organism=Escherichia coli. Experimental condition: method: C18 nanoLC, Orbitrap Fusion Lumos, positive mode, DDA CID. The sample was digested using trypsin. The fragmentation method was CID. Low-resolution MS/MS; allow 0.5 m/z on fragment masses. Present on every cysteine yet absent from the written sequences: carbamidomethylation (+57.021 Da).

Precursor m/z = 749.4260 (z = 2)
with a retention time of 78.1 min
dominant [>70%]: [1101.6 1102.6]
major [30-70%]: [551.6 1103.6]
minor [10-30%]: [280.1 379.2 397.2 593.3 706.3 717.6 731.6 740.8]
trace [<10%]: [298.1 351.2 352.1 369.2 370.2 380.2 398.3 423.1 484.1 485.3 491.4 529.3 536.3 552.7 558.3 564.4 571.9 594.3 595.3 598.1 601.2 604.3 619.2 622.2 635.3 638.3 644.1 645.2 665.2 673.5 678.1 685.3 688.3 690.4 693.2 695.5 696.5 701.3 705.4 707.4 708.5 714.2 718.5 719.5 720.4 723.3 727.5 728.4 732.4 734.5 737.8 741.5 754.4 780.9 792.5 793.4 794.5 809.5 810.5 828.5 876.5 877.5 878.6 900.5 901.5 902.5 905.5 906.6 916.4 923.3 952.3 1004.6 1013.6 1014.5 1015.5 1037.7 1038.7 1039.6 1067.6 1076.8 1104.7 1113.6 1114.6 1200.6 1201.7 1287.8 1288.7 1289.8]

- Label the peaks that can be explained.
  423.1: y3 +M(+15.99)TR
536.3: y4 +L
593.3: y5 +G
706.3: y6 +I
876.5: y8 +GI
1004.6: y9 +Q
1101.6: y10 +P
551.6: y10++
1200.6: y11 +V
1287.8: y12 +S
298.1: b3 +PLS
397.2: b4 +V
622.2: b6 +PQ
792.5: b8 +GI
905.5: b9 +I
688.3: y6-H2O
280.1: b3-H2O
379.2: b4-H2O
604.3: b6-H2O
369.2: a4
877.5: a9
398.3: b4 13C
707.4: y6 13C
1201.7: y11 13C

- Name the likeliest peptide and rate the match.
  PLSVPQGIIGLM(+15.99)TR
Confidence: 99%
Competing matches: none found

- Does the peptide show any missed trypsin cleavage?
  Zero.

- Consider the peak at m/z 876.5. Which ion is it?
  m/z 876.5 represents y8, namely the last 8 residues (GIIGLMTR), charge 1+.

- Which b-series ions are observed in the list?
  b3, b4, b6, b8 and b9.

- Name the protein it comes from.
  Putative carbamoyltransferase YgeW (ygeW, Q8X6C0), residues 204 to 217; it is shared, with other genes numbering 1.